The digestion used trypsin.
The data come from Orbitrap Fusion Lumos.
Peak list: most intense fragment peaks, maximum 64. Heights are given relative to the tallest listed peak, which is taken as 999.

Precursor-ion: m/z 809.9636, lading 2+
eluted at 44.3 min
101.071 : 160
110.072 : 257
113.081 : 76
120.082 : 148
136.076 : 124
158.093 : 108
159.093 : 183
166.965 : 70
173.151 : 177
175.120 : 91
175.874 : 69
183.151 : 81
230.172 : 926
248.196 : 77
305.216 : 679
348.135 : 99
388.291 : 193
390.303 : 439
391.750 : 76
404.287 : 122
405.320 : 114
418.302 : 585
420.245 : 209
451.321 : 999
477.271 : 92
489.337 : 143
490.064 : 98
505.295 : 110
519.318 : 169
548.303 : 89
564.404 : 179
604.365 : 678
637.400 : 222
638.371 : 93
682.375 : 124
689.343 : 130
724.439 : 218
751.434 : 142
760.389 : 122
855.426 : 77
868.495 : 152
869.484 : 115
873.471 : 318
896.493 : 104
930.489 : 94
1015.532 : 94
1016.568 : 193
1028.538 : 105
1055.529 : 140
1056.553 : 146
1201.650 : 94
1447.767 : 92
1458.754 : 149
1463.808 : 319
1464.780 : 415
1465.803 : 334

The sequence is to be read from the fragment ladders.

The precursor has m/z 809.9636 and charge 2+, which gives a neutral mass of 1617.913 Da.

y ions: C-terminus first, starting mass water plus a proton (19.018):
y1 451.321: +432.303 = K(+304.21)
y2 564.404: +113.083 = L/I
y3 724.439: +160.035 = C(+57.02)
y5 868.495: +144.056 = a gap (could be G + S, in either order)
Remainder from the last y ion to MH+: 750.42 = residues left unassigned

The b ions, taken from the N-terminus, build up from a proton (1.007):
b1 418.302: +417.295 = L/I with the terminal +304.21
b2 489.337: +71.035 = A
b3 604.365: +115.028 = D
b4 751.434: +147.069 = F
b ion 1055.529: +304.095 = residues left unassigned
Last b ion to whole peptide (MH+, less water): 545.38 = a gap (could be K(+304.21) + L/I, in either order)

What the steps support is [TMTpro]-LADF[144.056]C[Carbamidomethyl]LK[TMTpro]; they leave the rest open. Mass does not tell L from I, so L stands for either.

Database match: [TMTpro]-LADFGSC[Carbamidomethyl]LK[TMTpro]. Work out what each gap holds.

144.056 = GS (calculated 144.053)
Whole peptide: calculated 1617.905 Da, measured 1617.913.

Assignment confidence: firm
Assigned peaks:
- 120.082: immonium F
- 305.216: intact tag
- 390.303: a1
- 418.302: b1
- 451.321: y1
- 489.337: b2
- 564.404: y2
- 604.365: b3
- 724.439: y3
- 751.434: b4
- 868.495: y5
- 1055.529: b7